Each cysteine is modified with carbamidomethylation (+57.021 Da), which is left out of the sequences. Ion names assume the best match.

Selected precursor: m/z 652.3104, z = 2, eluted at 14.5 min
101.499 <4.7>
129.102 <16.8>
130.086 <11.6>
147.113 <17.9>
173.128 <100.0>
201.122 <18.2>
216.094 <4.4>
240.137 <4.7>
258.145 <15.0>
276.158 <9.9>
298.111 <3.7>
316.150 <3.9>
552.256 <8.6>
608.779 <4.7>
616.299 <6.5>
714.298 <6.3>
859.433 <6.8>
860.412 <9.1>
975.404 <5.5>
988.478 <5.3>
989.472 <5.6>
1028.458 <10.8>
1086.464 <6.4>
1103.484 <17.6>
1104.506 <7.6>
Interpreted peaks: 147.113 [y1] | 276.158 [y2] | 1103.484 [y9] | 552.256 [y9 2+] | 201.122 [b2] | 1028.458 [b9] | 129.102 [y1-H2O] | 130.086 [y1-NH3] | 258.145 [y2-H2O] | 1086.464 [y9-NH3] | 173.128 [a2]
Proposed peptides:
1) SIMNNPQGWEK	90%
PTMs: none | Calculated monoisotopic mass: 1302.6027 Da | Mass error: +2.7 ppm | Intensity explained: 75% | Cleavages seen: 3 of 10 | Measured neutral mass: 1302.606 Da

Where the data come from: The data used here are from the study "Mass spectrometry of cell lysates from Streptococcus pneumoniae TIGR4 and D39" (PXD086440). Species in the dataset: Streptococcus pneumoniae TIGR4 and Streptococcus pneumoniae D39. Experimental condition: strain: TIGR4; genotype: wild type; material: cell lysate; extract: size-exclusion fractions 4-5, >10 kDa, SDS-PAGE band. The protein sample was treated with trypsin for digestion. The data come from Q Exactive HF.